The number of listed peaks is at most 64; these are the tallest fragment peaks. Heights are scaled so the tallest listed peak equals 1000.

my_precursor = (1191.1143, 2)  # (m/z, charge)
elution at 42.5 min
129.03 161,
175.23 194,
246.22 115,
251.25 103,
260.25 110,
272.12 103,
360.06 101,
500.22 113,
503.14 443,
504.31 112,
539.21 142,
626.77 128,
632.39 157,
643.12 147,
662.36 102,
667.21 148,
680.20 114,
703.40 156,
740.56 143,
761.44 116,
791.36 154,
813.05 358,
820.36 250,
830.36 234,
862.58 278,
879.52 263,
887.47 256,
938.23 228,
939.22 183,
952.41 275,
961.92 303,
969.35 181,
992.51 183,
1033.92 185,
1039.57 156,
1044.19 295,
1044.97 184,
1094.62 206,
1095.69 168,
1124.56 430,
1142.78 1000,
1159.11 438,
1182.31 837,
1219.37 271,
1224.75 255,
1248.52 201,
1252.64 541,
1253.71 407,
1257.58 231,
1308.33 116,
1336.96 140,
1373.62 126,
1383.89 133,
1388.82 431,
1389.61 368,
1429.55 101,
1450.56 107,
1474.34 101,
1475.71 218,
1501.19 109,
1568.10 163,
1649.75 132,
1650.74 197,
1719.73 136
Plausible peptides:
- YINDRHLPDKAIDVIDEAGAR	98%
Theoretical neutral mass: 2380.2135 Da
Mass error: +0.2 ppm
Intensity explained: 30%
Backbone bonds with an ion: 8 of 20
Neutral mass: 2380.214 Da
Annotation: 1182.31 [precursor-H2O(2+)], 1252.64 [b_10], 503.14 [y_5], 1124.56 [b_9], 1253.71 [b_10 isotope], 830.36 [y_8], 1257.58 [y_12], 1650.74 [b_14], 175.23 [y_1], 992.51 [b_8-NH3], 1719.73 [y_16], 626.77 [b_10(2+)], 246.22 [y_2], 504.31 [y_5 isotope], 662.36 [b_5]

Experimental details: Protease used: trypsin. How were the spectra acquired? On Orbitrap Fusion, using HCD. Fragments were measured at unit resolution, so match them within 0.5 m/z.